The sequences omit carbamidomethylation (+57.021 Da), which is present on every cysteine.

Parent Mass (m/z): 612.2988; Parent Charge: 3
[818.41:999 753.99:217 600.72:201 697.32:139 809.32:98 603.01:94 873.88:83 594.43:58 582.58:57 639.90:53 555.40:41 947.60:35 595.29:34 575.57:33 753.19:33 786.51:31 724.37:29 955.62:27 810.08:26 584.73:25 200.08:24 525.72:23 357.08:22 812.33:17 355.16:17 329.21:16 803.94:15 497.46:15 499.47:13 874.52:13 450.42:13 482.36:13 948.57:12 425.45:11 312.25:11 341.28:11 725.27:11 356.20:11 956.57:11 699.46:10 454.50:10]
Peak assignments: b2 (200.08), y10++ (575.57), y11++ (639.90), y12++ (697.32), y13++ (753.99), y14-H2O++ (809.32), y14++ (818.41), y15-NH3++ or y15-H2O++ (873.88)
Assignment: AQELDELQAK[Label:13C(6)15N(2)]DQMDGK[Label:13C(6)15N(2)]
Assignment confidence: 90%
Mods: a heavy SILAC label on K10 and a heavy SILAC label on K16
Molecular formula: C62[13C]12H123N17[15N]4O30S
Error: -0.2 ppm
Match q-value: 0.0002

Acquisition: The biological source of the sample is Staphylococcus aureus subsp. aureus str. Newman. The sample: strain: Newman; material: cells; medium: chemically defined medium without methionine; treatment: methionine addition after methionine deprivation; dose: 10 mM methionine. The proteins underwent trypsin digestion. Fragment masses are of low resolution, good to about 0.5 m/z.